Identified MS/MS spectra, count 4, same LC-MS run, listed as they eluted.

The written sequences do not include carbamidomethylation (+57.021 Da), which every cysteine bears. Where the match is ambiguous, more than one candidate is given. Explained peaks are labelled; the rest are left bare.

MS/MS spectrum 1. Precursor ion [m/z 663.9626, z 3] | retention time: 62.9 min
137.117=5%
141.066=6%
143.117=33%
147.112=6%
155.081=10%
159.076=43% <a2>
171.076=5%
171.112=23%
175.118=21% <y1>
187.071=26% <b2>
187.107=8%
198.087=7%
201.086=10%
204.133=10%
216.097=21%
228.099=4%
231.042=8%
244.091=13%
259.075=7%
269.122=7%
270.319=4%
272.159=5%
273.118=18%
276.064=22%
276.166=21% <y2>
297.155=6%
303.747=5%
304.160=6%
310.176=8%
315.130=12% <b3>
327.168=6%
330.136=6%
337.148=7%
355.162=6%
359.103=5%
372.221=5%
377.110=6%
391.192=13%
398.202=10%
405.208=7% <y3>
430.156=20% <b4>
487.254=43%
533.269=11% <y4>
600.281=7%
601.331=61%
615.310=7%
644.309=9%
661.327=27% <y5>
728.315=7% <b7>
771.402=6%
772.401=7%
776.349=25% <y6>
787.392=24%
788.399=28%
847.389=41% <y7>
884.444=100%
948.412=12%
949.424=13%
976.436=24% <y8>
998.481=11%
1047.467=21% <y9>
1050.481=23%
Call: DAQDVQASQAEADQQQ[Deamidated]TR
Estimated probability: 95%
Precursor error: -0.6 ppm | Bond coverage: 13 of 17 | Protein's organism: Homo sapiens | Order taken from the database: D1-A2, V5-A7, S8-Q9

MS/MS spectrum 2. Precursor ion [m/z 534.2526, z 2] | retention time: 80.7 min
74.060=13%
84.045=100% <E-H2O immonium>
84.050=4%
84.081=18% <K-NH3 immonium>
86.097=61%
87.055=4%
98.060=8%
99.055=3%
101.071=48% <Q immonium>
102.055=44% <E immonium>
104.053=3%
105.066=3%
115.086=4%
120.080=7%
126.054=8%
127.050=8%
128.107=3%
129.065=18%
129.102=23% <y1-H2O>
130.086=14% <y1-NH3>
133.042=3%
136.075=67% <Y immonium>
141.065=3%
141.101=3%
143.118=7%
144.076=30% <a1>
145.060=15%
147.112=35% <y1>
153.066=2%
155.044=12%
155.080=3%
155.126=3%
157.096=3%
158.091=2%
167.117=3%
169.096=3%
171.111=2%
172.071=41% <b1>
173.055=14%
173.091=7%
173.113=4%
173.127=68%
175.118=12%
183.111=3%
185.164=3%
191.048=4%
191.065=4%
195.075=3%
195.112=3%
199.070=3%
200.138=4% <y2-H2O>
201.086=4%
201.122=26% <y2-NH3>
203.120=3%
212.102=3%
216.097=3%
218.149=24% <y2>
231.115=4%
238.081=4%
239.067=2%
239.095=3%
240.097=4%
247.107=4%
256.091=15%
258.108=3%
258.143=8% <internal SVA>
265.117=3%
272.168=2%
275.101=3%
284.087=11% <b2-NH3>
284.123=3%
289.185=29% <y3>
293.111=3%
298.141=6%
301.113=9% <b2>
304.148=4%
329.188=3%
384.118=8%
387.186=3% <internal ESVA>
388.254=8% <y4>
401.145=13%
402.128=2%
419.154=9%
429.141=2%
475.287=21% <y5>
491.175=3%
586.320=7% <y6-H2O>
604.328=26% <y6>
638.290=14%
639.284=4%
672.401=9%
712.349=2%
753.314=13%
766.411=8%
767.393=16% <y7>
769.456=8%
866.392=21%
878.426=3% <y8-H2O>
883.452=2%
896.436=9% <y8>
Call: [Carbamyl]-QQ[Deamidated]YESVAAK
Estimated probability: 95%
Precursor error: -2.3 ppm | Bond coverage: 8 of 8 | Protein's organism: Homo sapiens | Order taken from the database: none

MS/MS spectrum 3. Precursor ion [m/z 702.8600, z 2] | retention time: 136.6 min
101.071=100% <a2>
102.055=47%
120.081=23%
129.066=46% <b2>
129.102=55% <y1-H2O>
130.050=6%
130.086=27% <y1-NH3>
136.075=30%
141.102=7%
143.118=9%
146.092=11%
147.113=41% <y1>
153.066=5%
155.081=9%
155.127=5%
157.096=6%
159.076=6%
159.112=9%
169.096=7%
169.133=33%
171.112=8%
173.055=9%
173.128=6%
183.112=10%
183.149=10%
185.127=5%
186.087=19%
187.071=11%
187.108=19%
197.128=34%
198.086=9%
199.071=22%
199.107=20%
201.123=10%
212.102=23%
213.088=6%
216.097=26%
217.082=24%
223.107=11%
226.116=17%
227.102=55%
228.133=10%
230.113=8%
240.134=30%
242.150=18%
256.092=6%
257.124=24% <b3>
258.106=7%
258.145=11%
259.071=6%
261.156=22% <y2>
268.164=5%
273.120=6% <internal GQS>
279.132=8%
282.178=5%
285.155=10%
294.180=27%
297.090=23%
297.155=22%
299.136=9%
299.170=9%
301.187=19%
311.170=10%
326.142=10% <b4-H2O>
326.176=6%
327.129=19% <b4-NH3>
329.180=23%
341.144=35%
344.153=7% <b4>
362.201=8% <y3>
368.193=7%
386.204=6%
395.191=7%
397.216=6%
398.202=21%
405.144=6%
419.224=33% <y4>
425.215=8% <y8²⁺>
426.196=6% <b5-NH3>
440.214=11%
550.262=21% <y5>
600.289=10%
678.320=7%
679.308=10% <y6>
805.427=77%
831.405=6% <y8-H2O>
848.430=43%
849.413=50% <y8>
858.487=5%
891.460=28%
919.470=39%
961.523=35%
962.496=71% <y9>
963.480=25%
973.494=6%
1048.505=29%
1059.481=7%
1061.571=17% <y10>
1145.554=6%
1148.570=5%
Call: AGQSVIGLQ[Deamidated]MGTNK
Estimated probability: 99%
Precursor error: -1.7 ppm | Bond coverage: 11 of 13 | Protein's organism: Homo sapiens | Order taken from the database: A1-G2, G7-L8

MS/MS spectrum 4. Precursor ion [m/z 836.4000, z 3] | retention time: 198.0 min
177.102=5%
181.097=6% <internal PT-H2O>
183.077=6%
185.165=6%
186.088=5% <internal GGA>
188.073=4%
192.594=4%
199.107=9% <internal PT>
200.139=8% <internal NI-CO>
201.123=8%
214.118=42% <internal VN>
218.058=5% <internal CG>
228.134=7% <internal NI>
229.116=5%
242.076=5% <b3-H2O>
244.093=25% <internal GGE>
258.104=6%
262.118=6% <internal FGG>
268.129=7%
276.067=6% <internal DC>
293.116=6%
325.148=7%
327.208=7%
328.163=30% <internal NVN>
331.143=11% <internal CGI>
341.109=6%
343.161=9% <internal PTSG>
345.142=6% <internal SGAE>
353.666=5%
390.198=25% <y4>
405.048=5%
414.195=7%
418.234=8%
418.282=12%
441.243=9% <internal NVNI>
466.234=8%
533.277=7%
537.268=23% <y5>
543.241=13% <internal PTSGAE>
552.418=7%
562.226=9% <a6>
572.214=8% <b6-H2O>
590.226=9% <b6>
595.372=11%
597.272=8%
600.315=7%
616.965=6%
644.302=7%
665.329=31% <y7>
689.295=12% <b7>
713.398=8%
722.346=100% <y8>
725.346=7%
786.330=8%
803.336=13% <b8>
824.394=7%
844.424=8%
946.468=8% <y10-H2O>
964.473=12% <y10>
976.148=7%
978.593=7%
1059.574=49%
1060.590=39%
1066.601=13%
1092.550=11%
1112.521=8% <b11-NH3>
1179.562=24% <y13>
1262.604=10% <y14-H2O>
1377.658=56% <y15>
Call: GSDCGIVNVNIPTSGAEIGGAFGGEK selected as M+1
Estimated probability: 85%
Bond coverage: 10 of 25 | Protein's organism: Homo sapiens | Order taken from the database: G1-I6, V9-I11, P12-T13, S14-A16, E17-I18, G20-A21, G23-K26

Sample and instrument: The sample was sourced from Homo sapiens. Recorded for this sample: material: eutopic endometrial stromal cells; clinical group: control (no endometriosis); method: SILAC spike-in standard, Q Exactive LC-MS/MS. Protein cleavage by trypsin. Peptides were fragmented with HCD.